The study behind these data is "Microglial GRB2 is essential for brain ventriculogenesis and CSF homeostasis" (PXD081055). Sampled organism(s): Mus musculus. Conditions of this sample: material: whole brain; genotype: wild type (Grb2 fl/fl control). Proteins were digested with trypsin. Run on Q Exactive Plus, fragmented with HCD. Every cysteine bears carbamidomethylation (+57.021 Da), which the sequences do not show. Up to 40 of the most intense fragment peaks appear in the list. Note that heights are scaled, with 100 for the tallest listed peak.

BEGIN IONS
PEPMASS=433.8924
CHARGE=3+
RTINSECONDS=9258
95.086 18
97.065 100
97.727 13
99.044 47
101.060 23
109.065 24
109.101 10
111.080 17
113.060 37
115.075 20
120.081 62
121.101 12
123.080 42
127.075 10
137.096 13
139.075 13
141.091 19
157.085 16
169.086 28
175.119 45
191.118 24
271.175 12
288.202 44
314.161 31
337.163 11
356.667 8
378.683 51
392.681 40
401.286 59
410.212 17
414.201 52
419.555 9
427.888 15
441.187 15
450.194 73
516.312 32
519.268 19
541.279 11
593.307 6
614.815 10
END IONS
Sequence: AFLTLAEDILR and a calcium ion in place of two protons (+37.947 Da), position not fixed by the fragments
Posterior probability: 90%
Protein's organism: Mus musculus
Interpreted peaks: 120.08 is F immonium, 175.12 is y1, 191.12 is a2, 271.18 is y2-NH3, 288.20 is y2, 401.29 is y3, 410.21 is y10+++, 427.89 is p-H2O+++, 516.31 is y4, 541.28 is y9++, 614.82 is y10++